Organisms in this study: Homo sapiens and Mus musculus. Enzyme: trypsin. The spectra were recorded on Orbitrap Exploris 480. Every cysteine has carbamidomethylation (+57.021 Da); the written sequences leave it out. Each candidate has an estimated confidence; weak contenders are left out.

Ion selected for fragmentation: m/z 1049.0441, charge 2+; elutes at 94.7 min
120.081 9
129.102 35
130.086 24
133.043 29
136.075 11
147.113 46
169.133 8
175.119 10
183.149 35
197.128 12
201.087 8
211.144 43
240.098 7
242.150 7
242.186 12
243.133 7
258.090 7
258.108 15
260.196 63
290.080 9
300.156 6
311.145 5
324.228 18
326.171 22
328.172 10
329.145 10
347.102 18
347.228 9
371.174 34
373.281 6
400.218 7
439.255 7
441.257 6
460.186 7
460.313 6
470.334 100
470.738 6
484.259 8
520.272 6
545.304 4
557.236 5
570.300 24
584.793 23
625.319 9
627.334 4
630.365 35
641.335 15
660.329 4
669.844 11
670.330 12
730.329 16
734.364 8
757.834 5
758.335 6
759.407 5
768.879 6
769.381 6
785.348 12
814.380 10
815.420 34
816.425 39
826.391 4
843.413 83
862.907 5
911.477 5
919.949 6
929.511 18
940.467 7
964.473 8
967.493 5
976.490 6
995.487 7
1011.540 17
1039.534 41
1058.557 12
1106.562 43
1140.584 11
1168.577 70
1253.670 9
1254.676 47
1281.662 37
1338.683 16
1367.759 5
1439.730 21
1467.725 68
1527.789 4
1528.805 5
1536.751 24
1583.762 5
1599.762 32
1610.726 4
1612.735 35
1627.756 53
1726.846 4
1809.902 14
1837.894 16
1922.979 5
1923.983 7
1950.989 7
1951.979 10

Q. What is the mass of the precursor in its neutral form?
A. Computed: 2096.074 Da. Method: (m/z − 1.00728) × 2.

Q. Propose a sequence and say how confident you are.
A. GNRLECLPVELGECPLLK 99%

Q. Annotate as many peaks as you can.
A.
129.10: y1-H2O+
130.09: y1-NH3+
133.04: immonium C(cam)
147.11: y1+
169.13: int. PV-CO
183.15: int. LP-CO
197.13: int. PV
211.14: int. LP
242.19: y2-H2O+
243.13: int. LE
258.09: int. CP
260.20: y2+
290.08: int. EC
300.16: int. ELG
311.15: b3-NH3+
324.23: int. PLL
326.17: int. PVE
328.17: b3+
347.10: int. GEC
371.17: int. CLP
373.28: y3+
439.26: int. LPVE
441.26: b4+
460.19: int. LGEC
470.33: y4+
484.26: int. CPLL
520.27: b9++
570.30: b5+
584.79: b10++
625.32: int. PVELGE
630.37: y5+
641.34: b11++
669.84: b12++
730.33: b6+
734.36: b13++
759.41: y6+
814.38: b14++
815.42: a7+
816.43: y7+
826.39: b7-NH3+
843.41: b7+
862.91: b15++
929.51: y8+
940.47: b8+
1011.54: a9+
1039.53: b9+
1058.56: y9+
1140.58: a10+
1168.58: b10+
1253.67: a11+
1254.68: y11+
1281.66: b11+
1338.68: b12+
1367.76: y12+
1439.73: a13+
1467.73: b13+
1527.79: y13+
1528.81: y13+ M+1
1599.76: a14+
1610.73: b14-NH3+
1627.76: b14+
1809.90: a16+
1837.89: b16+
1922.98: a17+
1923.98: a17+ M+1
1950.99: b17+
1951.98: b17+ M+1

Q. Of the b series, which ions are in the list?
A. b3, b4, b5, b6, b7, b8, b9, b10, b11, b12, b13, b14, b15, b16 and b17.

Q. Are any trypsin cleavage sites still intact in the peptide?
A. Count: 1. Location: after R3.

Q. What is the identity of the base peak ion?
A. Peak m/z 470.334 -> y4+: the last 4 residues (PLLK), charge 1+.